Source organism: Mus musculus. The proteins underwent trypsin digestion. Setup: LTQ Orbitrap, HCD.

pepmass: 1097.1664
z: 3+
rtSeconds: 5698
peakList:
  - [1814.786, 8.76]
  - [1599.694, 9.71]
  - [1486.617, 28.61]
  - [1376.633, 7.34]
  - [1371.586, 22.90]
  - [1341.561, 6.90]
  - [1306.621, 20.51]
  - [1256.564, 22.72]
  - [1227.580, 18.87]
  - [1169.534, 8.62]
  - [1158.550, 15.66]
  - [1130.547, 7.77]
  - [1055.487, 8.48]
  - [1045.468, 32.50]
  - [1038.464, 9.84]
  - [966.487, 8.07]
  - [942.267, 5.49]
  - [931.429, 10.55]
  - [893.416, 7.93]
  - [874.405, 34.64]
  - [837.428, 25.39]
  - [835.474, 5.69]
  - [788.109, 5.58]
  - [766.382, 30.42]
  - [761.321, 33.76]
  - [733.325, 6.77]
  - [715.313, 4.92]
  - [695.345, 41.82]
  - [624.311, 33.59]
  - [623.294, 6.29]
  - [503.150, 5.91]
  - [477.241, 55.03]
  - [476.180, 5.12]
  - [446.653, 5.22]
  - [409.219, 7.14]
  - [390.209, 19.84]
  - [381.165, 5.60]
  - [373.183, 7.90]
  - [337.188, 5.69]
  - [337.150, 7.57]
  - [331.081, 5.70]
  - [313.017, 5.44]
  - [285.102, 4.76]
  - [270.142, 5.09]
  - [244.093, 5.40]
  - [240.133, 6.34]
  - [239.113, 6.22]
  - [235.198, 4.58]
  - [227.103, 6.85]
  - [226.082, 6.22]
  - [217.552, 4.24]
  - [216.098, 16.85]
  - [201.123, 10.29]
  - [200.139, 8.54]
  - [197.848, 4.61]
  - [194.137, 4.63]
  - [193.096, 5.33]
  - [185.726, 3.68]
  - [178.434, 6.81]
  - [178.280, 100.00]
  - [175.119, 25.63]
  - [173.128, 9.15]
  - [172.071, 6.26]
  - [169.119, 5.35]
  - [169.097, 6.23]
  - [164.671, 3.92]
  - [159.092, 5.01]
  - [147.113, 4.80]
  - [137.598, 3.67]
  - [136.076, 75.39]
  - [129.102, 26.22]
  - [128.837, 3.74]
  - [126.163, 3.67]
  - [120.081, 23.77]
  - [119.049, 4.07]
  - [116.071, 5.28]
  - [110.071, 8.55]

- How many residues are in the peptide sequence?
  Its length is 30 residues.

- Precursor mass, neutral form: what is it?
  It is 3288.477 Da, since (m/z − 1.00728) × 3 gives that value.

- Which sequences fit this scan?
  HTQSSGYLGNLSMVTNLDDSNW[Dioxidation]AAAFSSQR
Assignment confidence: probable

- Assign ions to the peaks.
  imm(H) at 110.071; imm(F) at 120.081; imm(Y) at 136.076; imm(W) at 159.092; internal-GN at 172.071; internal-LS-CO at 173.128; y1 at 175.119; internal-LS at 201.123; internal-QS at 216.098; b2 at 239.113; y3-NH3 at 373.183; b7²⁺ at 381.165; y3 at 390.209; y4 at 477.241; b12²⁺ at 623.294; y5 at 624.311; y6 at 695.345; a7 at 733.325; b7 at 761.321; y7 at 766.382; y8 at 837.428; b8 at 874.405; b9 at 931.429; y9-NH3 at 1038.464; b10 at 1045.468; y9 at 1055.487; b11 at 1158.550; y10 at 1169.534; b12-H2O at 1227.580; y11 at 1256.564; y12 at 1371.586; b13 at 1376.633; y13 at 1486.617; y14 at 1599.694; y16 at 1814.786

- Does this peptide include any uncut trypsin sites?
  Count: 0.